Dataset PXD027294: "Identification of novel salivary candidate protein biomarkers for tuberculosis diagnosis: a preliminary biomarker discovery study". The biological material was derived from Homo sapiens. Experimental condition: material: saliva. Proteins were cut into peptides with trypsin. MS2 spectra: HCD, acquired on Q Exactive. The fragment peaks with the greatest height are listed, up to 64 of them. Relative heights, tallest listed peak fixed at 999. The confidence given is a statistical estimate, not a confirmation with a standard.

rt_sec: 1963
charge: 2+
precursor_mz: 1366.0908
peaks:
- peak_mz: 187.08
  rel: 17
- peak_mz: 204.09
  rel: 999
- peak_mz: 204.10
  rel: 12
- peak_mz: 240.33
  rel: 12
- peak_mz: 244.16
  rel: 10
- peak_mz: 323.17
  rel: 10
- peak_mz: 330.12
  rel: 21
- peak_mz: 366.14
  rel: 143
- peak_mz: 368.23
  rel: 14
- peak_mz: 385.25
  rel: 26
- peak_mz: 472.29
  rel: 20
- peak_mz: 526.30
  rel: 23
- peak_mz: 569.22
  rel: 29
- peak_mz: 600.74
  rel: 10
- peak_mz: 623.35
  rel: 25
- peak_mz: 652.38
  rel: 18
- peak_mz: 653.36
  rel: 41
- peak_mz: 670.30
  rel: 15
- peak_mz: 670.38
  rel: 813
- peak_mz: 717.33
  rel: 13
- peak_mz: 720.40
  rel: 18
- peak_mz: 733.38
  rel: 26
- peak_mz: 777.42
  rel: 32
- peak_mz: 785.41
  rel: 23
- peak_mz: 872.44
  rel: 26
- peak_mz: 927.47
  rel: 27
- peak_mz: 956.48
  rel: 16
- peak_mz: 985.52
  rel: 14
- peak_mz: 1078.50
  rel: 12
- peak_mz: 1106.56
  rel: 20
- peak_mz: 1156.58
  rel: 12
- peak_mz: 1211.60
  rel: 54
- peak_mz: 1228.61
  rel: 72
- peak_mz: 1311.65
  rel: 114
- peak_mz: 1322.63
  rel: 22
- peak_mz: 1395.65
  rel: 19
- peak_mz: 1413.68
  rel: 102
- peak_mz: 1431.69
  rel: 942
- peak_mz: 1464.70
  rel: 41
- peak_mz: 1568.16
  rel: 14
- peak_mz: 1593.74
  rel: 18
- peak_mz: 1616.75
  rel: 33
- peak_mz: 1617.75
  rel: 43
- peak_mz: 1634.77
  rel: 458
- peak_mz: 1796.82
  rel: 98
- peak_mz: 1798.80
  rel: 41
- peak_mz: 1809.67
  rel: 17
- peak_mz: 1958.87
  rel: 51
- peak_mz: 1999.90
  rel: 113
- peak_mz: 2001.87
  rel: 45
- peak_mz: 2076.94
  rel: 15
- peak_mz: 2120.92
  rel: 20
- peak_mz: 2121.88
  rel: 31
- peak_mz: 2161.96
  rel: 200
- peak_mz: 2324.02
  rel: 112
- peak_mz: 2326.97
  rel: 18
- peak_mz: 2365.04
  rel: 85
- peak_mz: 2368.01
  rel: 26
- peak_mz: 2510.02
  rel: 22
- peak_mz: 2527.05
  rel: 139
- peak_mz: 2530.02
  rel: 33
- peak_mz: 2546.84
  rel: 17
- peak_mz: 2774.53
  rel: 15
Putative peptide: EN(+1501.56)ISDPTSPLR picked at isotope +1
Probability correct: 90%
PTMs: an N-glycan of composition HexNAc5Hex3 on N2
Theoretical neutral mass: 2729.1649 Da
Share of listed intensity explained: 68%
Bond coverage: 6 of 10
Protein match: Immunoglobulin J chain (JCHAIN, P01591)
Location: 70-80
Protein's organism: Homo sapiens
Measured neutral mass: 2730.167 Da (M+1 peak)
Residues the ladder does not order: E1-N2, P6-T7, P9-R11
Interpreted peaks: 204.09 [HexNAc], 1431.69 [Y1], 670.38 [y6], 1634.77 [Y2], 366.14 [HexHexNAc], 1796.82 [Y3], 1228.61 [Y0], 1958.87 [Y4], 653.36 [y6-NH3], 385.25 [y3], 872.44 [y8], 785.41 [y7], 472.29 [y4], 2120.92 [Y5], 652.38 [y6-H2O], 985.52 [y9], 368.23 [y3-NH3]